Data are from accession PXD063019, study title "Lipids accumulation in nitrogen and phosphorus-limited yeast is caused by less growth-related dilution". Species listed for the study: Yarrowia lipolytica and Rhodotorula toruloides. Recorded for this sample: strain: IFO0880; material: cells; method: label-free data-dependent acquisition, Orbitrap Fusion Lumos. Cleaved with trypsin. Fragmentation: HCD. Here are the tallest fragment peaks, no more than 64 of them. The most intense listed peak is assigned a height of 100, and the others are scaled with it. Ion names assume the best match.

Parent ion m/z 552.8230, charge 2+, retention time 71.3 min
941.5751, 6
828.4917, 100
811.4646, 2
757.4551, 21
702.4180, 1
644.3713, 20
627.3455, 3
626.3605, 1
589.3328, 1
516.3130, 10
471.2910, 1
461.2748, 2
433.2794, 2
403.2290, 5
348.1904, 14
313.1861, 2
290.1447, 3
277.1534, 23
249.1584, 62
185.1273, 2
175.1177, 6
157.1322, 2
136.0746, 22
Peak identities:
136.0746	Imm-Y
157.1322	internal-IA-CO
175.1177	y1
185.1273	internal-IA
249.1584	a2
277.1534	b2
290.1447	y2
313.1861	internal-ALQ
348.1904	b3
403.2290	y3
433.2794	a4
461.2748	b4
471.2910	y8^2
516.3130	y4
589.3328	b5
626.3605	y5-H2O
627.3455	y5-NH3
644.3713	y5
702.4180	b6
757.4551	y6
811.4646	y7-NH3
828.4917	y7
941.5751	y8
Possible peptides:
1. YIALQILDR (0.99)
Precursor error: -2.2 ppm | Bond coverage: 8 of 8 | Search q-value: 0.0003 | Measured neutral mass: 1103.631 Da